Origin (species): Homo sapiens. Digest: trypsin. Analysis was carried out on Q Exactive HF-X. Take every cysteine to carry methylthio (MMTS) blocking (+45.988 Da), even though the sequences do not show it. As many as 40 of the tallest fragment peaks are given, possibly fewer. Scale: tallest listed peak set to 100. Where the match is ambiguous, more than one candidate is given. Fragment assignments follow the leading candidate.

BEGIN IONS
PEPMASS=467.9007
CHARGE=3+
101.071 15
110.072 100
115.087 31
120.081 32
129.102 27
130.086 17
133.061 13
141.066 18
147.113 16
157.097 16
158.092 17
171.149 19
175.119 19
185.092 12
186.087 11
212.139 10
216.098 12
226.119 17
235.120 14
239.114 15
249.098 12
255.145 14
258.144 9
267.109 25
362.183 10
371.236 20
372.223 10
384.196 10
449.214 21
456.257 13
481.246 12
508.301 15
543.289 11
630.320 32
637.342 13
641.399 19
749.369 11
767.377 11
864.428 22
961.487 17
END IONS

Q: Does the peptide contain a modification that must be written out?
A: No modifications to list.

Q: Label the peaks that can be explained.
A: 101.071 = imm(Q), 110.072 = imm(H), 157.097 = internal-SP-CO, 158.092 = y1-NH3, 175.119 = y1, 185.092 = internal-SP, 216.098 = internal-QS, 226.119 = b2, 235.120 = internal-PH, 255.145 = y2-NH3, 384.196 = y7²⁺, 456.257 = y4, 481.246 = y9²⁺, 543.289 = y5, 630.320 = y6, 749.369 = y7-H2O, 767.377 = y7, 864.428 = y8, 961.487 = y9

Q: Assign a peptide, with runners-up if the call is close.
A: PQSQPPHSSPSPR
Confidence in the match: 99%

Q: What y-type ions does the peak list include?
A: y1, y4, y5, y6, y7, y8 and y9.

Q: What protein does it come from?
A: Histone acetyltransferase p300 (EP300, Q09472), residues 2318 to 2330 (other genes whose proteins hold it: 1).

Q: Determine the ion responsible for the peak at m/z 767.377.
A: It is y7 at m/z 767.377: the last 7 residues (HSSPSPR), charge 1+.

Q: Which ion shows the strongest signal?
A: Ion: imm(H). m/z: 110.072. Corresponds to the immonium ion of histidine.